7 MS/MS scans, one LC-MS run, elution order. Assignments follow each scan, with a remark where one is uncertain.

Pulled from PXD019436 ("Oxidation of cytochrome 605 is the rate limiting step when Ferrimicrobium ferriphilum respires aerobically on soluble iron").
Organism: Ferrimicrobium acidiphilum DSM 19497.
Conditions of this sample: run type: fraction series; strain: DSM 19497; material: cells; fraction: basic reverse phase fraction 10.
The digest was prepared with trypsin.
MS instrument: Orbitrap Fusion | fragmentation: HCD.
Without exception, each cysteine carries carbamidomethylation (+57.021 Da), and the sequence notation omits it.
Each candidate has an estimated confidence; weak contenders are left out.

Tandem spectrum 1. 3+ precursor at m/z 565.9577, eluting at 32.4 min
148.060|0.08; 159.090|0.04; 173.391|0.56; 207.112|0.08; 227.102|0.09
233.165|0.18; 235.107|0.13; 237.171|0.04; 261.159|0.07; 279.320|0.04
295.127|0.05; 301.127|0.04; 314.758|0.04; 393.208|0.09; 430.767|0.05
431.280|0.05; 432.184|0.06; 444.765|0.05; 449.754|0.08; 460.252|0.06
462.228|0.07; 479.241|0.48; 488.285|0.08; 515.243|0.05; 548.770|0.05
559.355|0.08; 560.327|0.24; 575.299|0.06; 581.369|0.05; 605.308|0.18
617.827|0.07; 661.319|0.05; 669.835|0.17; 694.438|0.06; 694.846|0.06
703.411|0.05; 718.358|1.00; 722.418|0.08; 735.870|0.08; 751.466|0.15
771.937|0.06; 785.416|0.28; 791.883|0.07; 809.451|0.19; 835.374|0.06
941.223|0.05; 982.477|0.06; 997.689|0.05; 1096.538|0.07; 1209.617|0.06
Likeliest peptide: IFPEIDYDKIDATR - 99%
Fragment ions: 233.17 -> a2, 261.16 -> b2, 462.23 -> y4, 479.24 -> y12^3, 548.77 -> y9^2, 605.31 -> y10^2, 617.83 -> b10^2, 661.32 -> y11-NH3^2, 669.84 -> y11^2, 703.41 -> y6, 718.36 -> y12^2, 791.88 -> y13^2, 1096.54 -> y9, 1209.62 -> y10

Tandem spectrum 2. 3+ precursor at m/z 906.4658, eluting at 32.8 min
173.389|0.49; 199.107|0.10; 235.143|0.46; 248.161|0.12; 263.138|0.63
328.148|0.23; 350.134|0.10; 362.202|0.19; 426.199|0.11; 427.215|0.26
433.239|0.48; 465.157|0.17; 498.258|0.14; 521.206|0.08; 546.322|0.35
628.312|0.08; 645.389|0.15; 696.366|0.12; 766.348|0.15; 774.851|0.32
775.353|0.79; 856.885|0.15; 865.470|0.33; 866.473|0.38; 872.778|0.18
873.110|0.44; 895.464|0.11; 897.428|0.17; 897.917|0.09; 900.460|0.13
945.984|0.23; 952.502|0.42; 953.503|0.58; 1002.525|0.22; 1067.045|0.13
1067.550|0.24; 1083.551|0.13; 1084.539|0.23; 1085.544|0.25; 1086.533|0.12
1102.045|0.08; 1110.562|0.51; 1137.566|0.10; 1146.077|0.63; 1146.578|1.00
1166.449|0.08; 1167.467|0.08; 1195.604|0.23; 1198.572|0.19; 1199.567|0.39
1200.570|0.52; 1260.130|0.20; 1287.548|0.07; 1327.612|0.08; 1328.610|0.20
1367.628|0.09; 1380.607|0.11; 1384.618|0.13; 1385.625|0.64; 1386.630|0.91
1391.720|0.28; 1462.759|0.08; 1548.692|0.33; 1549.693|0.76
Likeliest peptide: TPEVASELTAANAAPTKAQ(+0.98)WIAGYQK - 45% / TPEVASELTAANAAPTKAQWIAGYQ(+0.98)K - 40%
These differ only in where the modification sits.
Fragment ions (best match): 199.11 -> b2, 328.15 -> b3, 427.22 -> b4, 498.26 -> b5, 696.37 -> y12^2, 872.78 -> y25^3, 873.11 -> y25^3 iso1, 895.46 -> y17^2, 900.46 -> precursor-H2O^3, 945.98 -> y18^2, 1002.53 -> y19^2, 1067.05 -> y20^2, 1067.55 -> b21-H2O^2, 1102.05 -> y21-NH3^2, 1110.56 -> y21^2, 1137.57 -> y22-NH3^2, 1146.08 -> y22^2, 1146.58 -> y22^2 iso1, 1195.60 -> y23^2, 1260.13 -> y24^2, 1391.72 -> y12, 1462.76 -> y13

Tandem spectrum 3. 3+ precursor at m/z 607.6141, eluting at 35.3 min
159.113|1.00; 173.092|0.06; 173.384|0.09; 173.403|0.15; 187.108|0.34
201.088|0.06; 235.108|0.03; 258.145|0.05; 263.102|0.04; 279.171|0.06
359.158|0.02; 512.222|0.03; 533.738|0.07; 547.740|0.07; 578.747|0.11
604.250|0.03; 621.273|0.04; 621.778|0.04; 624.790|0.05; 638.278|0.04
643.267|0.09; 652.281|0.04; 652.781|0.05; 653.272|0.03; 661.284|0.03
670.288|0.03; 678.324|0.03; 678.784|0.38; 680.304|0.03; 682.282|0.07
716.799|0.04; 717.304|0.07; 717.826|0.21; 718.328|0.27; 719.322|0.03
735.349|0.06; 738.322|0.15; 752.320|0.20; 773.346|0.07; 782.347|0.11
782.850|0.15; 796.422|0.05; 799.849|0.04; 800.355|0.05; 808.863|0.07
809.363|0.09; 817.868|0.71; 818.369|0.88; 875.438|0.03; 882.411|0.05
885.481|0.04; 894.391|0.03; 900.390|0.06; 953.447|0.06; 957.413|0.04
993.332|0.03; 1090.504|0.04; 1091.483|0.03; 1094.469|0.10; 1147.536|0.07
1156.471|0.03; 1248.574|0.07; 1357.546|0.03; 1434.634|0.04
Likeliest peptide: SVAEGETGHAFGHFDFL - 99%
Fragment ions: 159.11 -> a2, 173.09 -> int. AE-CO, 187.11 -> b2, 201.09 -> int. AE, 235.11 -> int. FD-CO, 258.15 -> b3, 263.10 -> int. FD, 279.17 -> y2, 624.79 -> y11^2, 678.32 -> y5, 680.30 -> y12-H2O^2, 717.83 -> y13^2, 718.33 -> y13^2 iso1, 735.35 -> y6, 773.35 -> y14-H2O^2, 782.35 -> y14^2, 782.85 -> y14^2 iso1, 808.86 -> y15-H2O^2, 809.36 -> y15-H2O^2 iso1, 817.87 -> y15^2, 818.37 -> y15^2 iso1, 882.41 -> y7, 953.45 -> y8, 1090.50 -> y9, 1147.54 -> y10, 1248.57 -> y11, 1434.63 -> y13

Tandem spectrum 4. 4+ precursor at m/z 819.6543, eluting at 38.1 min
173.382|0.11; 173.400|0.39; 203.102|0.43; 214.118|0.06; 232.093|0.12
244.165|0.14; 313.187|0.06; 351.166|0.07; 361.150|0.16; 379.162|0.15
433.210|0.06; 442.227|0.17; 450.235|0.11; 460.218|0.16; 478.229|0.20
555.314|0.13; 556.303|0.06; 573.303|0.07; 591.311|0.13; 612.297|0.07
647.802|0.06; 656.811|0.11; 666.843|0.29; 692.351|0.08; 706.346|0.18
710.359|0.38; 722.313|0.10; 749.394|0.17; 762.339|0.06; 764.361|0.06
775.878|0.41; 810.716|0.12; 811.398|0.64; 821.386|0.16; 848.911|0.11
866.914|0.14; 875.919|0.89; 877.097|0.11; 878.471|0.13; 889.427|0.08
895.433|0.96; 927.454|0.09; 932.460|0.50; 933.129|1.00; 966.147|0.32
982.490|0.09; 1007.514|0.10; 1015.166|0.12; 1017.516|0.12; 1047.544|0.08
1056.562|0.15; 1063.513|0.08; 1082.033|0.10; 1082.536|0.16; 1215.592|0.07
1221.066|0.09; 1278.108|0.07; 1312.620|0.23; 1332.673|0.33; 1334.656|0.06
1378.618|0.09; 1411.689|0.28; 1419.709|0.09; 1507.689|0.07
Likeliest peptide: SGSFVLGPTHEEAVIEAMSPDIESYRDLPK via the M+1 peak - 99%
Fragment ions: 232.09 -> b3, 244.17 -> y2, 351.17 -> a4, 361.15 -> b4-H2O, 379.16 -> b4, 450.24 -> a5, 460.22 -> b5-H2O, 478.23 -> b5, 573.30 -> b6-H2O, 591.31 -> b6, 647.80 -> b13-H2O^2, 656.81 -> b13^2, 666.84 -> y11^2, 706.35 -> b14^2, 710.36 -> y12^2, 775.88 -> y13^2, 811.40 -> y14^2, 866.91 -> y15-H2O^2, 875.92 -> y15^2, 878.47 -> y7, 895.43 -> y24^3, 932.46 -> y16^2, 933.13 -> y25^3, 966.15 -> y26^3, 1007.51 -> y8, 1015.17 -> y27^3, 1017.52 -> y18^2, 1082.03 -> y19^2, 1082.54 -> y19^2 iso1, 1312.62 -> b13, 1332.67 -> y11, 1411.69 -> b14, 1419.71 -> y12

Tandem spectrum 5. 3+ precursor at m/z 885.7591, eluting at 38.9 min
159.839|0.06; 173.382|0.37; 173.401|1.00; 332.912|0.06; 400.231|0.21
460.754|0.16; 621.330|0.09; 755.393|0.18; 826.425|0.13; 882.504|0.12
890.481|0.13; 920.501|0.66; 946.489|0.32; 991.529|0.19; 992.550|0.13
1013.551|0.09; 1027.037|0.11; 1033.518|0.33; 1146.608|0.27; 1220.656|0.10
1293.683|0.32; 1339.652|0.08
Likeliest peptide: AGEADIVVAGGMESM(+15.99)TQAPYFLPGAR via the M+1 peak - 30% / AGEADIVVAGGM(+15.99)ESMTQAPYFLPGAR via the M+1 peak - 30%
These differ only in where the modification sits.
Fragment ions (best match): 400.23 -> y4, 460.75 -> y8^2, 755.39 -> b8, 826.43 -> b9, 920.50 -> y8, 991.53 -> y9, 1220.66 -> y11

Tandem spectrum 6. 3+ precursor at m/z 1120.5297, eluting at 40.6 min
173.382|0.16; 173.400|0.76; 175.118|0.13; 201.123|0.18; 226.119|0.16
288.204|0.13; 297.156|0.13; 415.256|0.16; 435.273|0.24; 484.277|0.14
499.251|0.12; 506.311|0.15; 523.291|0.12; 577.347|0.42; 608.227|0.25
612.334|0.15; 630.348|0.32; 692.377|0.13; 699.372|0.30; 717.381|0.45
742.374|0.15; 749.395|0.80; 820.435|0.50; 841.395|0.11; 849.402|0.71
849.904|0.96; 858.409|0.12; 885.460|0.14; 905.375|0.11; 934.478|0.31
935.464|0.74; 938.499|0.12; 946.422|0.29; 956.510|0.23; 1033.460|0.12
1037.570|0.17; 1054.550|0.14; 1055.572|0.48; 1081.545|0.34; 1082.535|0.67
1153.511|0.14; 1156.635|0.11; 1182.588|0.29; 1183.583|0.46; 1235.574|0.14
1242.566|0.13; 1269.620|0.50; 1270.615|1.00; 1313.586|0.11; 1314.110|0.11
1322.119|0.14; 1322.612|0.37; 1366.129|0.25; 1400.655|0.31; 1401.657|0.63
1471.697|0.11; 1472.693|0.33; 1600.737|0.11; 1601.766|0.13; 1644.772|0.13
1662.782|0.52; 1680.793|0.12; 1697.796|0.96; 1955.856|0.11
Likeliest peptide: SLITSGASPAAVTTM(+15.99)EEPQAMSTFN(+0.98)AGDAAFLR - 98%
Fragment ions: 175.12 -> y1, 201.12 -> b2, 226.12 -> int. PQ, 288.20 -> y2, 297.16 -> int. PQA, 415.26 -> b4, 435.27 -> y3, 484.28 -> b5-H2O, 506.31 -> y4, 577.35 -> y5, 612.33 -> b7-H2O, 630.35 -> b7, 692.38 -> y6, 699.37 -> b8-H2O, 717.38 -> b8, 749.40 -> y7, 820.44 -> y8, 849.40 -> y16^2, 849.90 -> y16^2 iso1, 885.46 -> b10, 935.46 -> y9, 938.50 -> b11-H2O, 956.51 -> b11, 1037.57 -> b12-H2O, 1055.57 -> b12, 1082.54 -> y10, 1156.64 -> b13, 1183.58 -> y11, 1270.62 -> y12, 1313.59 -> y25-NH3^2, 1322.12 -> y25^2, 1322.61 -> y25^2 iso1, 1401.66 -> y13, 1472.69 -> y14, 1600.74 -> y15, 1644.77 -> b17-H2O, 1662.78 -> b17, 1680.79 -> y16-NH3, 1697.80 -> y16, 1955.86 -> y18

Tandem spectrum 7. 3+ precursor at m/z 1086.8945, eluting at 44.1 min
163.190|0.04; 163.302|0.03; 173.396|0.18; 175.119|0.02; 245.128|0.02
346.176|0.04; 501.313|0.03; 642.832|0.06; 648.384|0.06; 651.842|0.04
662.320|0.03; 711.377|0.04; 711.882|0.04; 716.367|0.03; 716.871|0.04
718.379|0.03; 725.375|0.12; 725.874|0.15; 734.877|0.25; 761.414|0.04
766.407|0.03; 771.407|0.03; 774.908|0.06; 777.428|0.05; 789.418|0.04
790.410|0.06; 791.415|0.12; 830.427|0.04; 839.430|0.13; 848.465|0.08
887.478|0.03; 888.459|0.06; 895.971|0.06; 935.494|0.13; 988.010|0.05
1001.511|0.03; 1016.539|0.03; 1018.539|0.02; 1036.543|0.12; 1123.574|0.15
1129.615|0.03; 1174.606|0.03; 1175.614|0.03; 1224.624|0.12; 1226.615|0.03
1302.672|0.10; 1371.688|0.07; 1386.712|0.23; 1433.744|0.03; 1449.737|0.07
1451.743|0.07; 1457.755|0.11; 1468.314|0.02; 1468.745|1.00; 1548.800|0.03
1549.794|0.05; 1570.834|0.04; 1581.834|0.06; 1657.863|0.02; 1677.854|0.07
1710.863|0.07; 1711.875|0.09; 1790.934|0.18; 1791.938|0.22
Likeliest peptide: ASYSGPVKPSLSQFVELPFTSTSAEFNVLR - 99%
Fragment ions: 175.12 -> y1, 245.13 -> int. PF, 346.18 -> int. PFT, 501.31 -> y4, 642.83 -> b13-H2O^2, 648.38 -> y5, 651.84 -> b13^2, 662.32 -> b7, 716.37 -> b14-H2O^2, 716.87 -> b14-H2O^2 iso1, 725.38 -> b14^2, 725.87 -> y13-H2O^2, 734.88 -> y13^2, 774.91 -> b15^2, 777.43 -> y6, 790.41 -> b8, 791.42 -> y14^2, 830.43 -> b16-H2O^2, 839.43 -> b16^2, 848.47 -> y7, 895.97 -> b17^2, 935.49 -> y8, 1018.54 -> y9-H2O, 1036.54 -> y9, 1123.57 -> y10, 1174.61 -> b12, 1175.61 -> b12 iso1, 1224.62 -> y11, 1226.62 -> y22-NH3^2, 1302.67 -> b13, 1371.69 -> y12, 1449.74 -> b14, 1468.75 -> y13, 1548.80 -> b15, 1549.79 -> b15 iso1, 1581.83 -> y14, 1677.85 -> b16, 1710.86 -> y15, 1711.88 -> y15 iso1, 1790.93 -> b17, 1791.94 -> y16-H2O